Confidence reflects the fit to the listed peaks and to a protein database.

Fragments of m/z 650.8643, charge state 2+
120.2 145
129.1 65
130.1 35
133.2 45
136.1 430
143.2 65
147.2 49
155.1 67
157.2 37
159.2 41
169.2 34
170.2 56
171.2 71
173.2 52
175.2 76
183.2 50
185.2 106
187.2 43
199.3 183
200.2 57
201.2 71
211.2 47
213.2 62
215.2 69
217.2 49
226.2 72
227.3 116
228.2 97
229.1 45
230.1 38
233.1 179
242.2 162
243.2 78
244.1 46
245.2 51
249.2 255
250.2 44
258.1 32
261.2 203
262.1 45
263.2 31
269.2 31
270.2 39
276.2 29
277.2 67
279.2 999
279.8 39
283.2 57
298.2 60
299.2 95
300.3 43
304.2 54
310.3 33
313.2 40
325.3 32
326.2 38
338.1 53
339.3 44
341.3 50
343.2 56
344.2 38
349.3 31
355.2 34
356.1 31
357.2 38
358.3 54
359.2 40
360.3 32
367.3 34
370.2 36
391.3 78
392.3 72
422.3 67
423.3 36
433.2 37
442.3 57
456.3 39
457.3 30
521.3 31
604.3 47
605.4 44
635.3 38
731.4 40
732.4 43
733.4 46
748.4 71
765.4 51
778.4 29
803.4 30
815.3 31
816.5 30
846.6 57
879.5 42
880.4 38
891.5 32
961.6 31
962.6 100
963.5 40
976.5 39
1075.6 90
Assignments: y1 (175.2); a2 (199.3); b2 (227.3); a3 (313.2); b3 (341.3); b4 (456.3); y5 (604.3); y6 (732.4)
Top hit: IINDLQSTIQR (confidence 90%)
PTMs: none
Elemental formula: C55H97N17O19
Calculated monoisotopic mass: 1299.7147 Da
Backbone bonds with an ion: 6 of 10
Protein: Structural maintenance of chromosomes protein (LOC411589, A0A7M7M0J9)
Protein positions: 1011-1021

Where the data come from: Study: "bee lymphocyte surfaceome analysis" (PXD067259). This sample is of Apis mellifera origin. Enzyme: trypsin. Instrument: Orbitrap Exploris 240, HCD. Fragment m/z values are accurate only to about 0.5.